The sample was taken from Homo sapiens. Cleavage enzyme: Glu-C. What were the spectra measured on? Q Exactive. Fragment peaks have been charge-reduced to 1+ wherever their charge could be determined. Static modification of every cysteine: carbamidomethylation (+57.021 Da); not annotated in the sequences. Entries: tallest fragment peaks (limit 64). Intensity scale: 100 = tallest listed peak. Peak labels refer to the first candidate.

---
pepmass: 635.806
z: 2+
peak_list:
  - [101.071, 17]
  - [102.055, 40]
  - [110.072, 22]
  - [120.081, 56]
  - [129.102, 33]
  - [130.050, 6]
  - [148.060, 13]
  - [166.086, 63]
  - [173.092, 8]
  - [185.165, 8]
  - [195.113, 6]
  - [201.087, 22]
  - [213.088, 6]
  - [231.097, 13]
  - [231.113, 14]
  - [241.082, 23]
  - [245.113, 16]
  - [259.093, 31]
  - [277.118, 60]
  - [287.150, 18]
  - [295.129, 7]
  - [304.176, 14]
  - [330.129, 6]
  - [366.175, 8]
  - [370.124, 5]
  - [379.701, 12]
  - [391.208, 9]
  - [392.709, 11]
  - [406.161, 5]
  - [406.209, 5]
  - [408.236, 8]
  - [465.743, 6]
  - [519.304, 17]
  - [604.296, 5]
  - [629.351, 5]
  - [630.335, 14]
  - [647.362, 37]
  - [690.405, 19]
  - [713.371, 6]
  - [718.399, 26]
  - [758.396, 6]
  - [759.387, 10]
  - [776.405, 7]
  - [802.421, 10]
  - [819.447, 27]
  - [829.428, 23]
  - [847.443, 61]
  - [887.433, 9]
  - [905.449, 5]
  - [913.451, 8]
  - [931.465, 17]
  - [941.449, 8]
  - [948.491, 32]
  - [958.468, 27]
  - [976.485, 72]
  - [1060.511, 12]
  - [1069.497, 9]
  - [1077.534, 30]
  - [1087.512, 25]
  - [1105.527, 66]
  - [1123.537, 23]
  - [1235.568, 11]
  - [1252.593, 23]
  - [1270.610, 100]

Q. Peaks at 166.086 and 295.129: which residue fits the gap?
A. A difference of 129.043 is observed; it matches glutamate (E), residue mass 129.043.

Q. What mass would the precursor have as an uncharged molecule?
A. Applying (m/z − 1.00728) × 2 yields 1269.597 Da.

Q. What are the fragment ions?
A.
y1 +F	166.086
y2 +E	295.129
y9	1123.537
b2 +FR	304.176
b3 +S	391.208
b4 +K	519.304
b5 +Q	647.362
b6 +A	718.399
b7 +E	847.443
b8 +E	976.485
b9 +E	1105.527
y2-H2O	277.118
y3-H2O	406.161
b2-NH3	287.150
b5-H2O	629.351
b5-NH3	630.335
b7-H2O	829.428
b8-H2O	958.468
b9-H2O	1087.512
a6	690.405
a7	819.447
a8	948.491
a9	1077.534
p	1270.610
int AE-CO	173.092
int AE	201.087
int EE-CO	231.097
int EE-H2O	241.082
int EE	259.093
int AEE	330.129
immonium Q	101.071
immonium E	102.055
immonium F	120.081

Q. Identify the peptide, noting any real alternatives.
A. FRSKQAEEEF - very strong, 99%

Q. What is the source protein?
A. Threonine--tRNA ligase 1, cytoplasmic (TARS1, P26639), residues 714 to 723.